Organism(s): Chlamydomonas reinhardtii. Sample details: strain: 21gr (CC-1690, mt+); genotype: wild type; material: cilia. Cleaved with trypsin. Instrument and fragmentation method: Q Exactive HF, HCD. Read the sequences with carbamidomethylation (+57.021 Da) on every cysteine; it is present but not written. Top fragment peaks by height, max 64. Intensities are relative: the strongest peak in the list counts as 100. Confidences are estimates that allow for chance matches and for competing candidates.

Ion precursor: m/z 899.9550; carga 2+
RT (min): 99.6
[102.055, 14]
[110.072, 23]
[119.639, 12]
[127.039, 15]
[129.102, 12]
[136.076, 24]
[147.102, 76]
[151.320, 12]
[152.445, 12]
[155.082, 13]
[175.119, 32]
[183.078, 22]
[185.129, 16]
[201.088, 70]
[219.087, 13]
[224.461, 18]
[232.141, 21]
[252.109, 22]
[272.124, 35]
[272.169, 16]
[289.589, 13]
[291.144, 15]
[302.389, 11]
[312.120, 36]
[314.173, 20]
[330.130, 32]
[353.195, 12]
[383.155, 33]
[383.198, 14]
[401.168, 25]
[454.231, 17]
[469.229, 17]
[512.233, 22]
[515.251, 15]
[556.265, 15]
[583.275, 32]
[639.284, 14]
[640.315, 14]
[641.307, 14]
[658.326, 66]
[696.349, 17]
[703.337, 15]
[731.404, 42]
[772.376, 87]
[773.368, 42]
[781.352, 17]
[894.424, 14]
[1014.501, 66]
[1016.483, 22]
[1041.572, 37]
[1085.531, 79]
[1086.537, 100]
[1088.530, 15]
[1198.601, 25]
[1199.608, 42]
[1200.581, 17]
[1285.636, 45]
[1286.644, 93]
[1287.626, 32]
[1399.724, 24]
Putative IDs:
* EAEALSLALENPSNQGR	0.99
Monoisotopic mass: 1797.8857 Da
Mass error: +5.4 ppm
Source protein: Coiled-coil flagellar protein (MBO2, Q8S4W6)
Residues: 693-709
Neutral mass: 1797.895 Da
Stretches of unproven order: E1-A2, L9-E10, P12-Q15
Peak identities: 1086.537 -> y10 isotope, 772.376 -> y7, 1085.531 -> y10, 201.088 -> b2, 658.326 -> y6, 1014.501 -> y9, 1285.636 -> y12, 312.120 -> b3-H2O, 272.124 -> AEA internal, 383.155 -> b4-H2O, 330.130 -> b3, 175.119 -> y1, 583.275 -> b6-H2O, 1198.601 -> y11, 401.168 -> b4, 183.078 -> b2-H2O, 232.141 -> y2, 314.173 -> EAL internal, 454.231 -> LENP internal, 696.349 -> b7-H2O, 185.129 -> AL internal, 641.307 -> y6-NH3, 102.055 -> a1, 640.315 -> y6-H2O